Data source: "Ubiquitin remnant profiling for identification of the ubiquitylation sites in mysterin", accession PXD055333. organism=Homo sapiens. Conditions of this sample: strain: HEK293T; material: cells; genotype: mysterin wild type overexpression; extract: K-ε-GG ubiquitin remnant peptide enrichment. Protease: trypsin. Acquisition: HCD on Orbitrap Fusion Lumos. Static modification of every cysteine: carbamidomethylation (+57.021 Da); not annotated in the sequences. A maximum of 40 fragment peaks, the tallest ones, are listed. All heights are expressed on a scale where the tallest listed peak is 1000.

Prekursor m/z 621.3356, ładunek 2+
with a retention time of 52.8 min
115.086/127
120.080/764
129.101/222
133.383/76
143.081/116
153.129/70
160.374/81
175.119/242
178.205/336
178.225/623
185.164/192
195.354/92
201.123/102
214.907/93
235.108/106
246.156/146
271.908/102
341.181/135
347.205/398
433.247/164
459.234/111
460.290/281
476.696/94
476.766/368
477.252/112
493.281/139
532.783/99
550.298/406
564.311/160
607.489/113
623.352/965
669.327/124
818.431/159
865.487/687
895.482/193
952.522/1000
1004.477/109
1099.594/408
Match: AAFSK[GG]YLTAR, secure
PTMs: a diglycine remnant of ubiquitin on K5
Molecular formula: C56H88N16O16
Calculated mass: 1240.6564 Da
Share of listed intensity explained: 66%
Backbone bonds with an ion: 8 of 9
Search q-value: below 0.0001
Precursor neutral mass: 1240.657 Da
Stretches of unproven order: none
Identified fragments: 175.119 (y1), 246.156 (y2), 347.205 (y3), 460.290 (y4), 623.352 (y5), 865.487 (y6), 433.247 (y6(2+)), 952.522 (y7), 476.766 (y7(2+)), 1099.594 (y8), 550.298 (y8(2+)), 143.081 (b2), 895.482 (b7), 115.086 (a2), 235.108 (internal FS), 120.080 (imm F)